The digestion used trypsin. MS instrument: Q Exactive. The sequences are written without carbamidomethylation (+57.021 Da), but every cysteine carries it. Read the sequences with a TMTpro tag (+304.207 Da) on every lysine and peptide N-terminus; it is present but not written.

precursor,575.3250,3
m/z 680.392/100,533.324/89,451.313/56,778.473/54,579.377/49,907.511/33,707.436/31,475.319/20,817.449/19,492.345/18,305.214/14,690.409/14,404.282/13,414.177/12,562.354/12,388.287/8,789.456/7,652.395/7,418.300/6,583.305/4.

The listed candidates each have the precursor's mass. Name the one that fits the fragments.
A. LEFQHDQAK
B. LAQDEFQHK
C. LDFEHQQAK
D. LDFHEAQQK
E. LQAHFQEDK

D (LDFHEAQQK).

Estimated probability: 0.99
Matched peaks: 305.214 -> tag ion | 414.177 -> FHE internal | 418.300 -> b1 | 451.313 -> y1 | 533.324 -> b2 | 562.354 -> y2-NH3 | 579.377 -> y2 | 652.395 -> a3 | 680.392 -> b3 | 690.409 -> y3-NH3 | 707.436 -> y3 | 778.473 -> y4 | 789.456 -> a4 | 817.449 -> b4 | 907.511 -> y5